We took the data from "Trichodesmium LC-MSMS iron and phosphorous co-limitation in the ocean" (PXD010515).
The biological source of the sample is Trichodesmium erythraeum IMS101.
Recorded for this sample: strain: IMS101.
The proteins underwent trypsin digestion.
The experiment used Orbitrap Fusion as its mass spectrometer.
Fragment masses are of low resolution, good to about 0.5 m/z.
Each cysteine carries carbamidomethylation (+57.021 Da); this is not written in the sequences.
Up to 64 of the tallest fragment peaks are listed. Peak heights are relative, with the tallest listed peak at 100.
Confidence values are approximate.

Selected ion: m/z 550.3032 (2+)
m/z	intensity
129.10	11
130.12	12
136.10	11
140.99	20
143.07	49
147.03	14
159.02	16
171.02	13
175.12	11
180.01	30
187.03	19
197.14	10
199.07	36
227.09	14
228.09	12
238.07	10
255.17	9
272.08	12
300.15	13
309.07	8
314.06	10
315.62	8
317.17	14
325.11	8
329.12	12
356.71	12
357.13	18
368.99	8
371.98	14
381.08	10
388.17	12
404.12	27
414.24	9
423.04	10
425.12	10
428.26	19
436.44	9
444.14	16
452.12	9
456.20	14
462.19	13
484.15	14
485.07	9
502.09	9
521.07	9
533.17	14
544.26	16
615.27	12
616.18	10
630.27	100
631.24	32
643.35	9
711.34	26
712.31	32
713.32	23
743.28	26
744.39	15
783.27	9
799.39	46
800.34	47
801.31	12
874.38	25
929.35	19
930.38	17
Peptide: GLGEIPESGLK (confidence 99%)
Elemental formula: C48H82N12O17
Share of listed intensity explained: 36%
Backbone bonds with an ion: 8 of 10
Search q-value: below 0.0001
Protein match: Hydrogenase expression/formation protein HypD (Tery_0795, Q117W1)
Organism: Trichodesmium erythraeum
Observed mass: 1098.592 Da
Stretches of unproven order: G1-L2, G9-L10
Peak identities:
129.10	11	n/a
130.12	12	n/a
136.10	11	n/a
140.99	20	n/a
143.07	49	a(2)
147.03	14	y(1)
159.02	16	n/a
171.02	13	b(2)
175.12	11	n/a
180.01	30	n/a
187.03	19	n/a
197.14	10	n/a
199.07	36	n/a
227.09	14	n/a
228.09	12	b(3)
238.07	10	n/a
255.17	9	n/a
272.08	12	n/a
300.15	13	y(3)-NH3
309.07	8	n/a
314.06	10	n/a
315.62	8	y(6)²⁺
317.17	14	y(3)
325.11	8	n/a
329.12	12	a(4)
356.71	12	n/a
357.13	18	b(4)
368.99	8	n/a
371.98	14	n/a
381.08	10	n/a
388.17	12	n/a
404.12	27	y(4)
414.24	9	n/a
423.04	10	n/a
425.12	10	n/a
428.26	19	n/a
436.44	9	n/a
444.14	16	n/a
452.12	9	b(5)-H2O
456.20	14	n/a
462.19	13	n/a
484.15	14	n/a
485.07	9	n/a
502.09	9	n/a
521.07	9	n/a
533.17	14	y(5)
544.26	16	n/a
615.27	12	n/a
616.18	10	n/a
630.27	100	y(6)
631.24	32	y(6) 13C
643.35	9	n/a
711.34	26	n/a
712.31	32	n/a
713.32	23	n/a
743.28	26	y(7)
744.39	15	y(7) 13C
783.27	9	b(8)
799.39	46	n/a
800.34	47	n/a
801.31	12	n/a
874.38	25	n/a
929.35	19	y(9)
930.38	17	n/a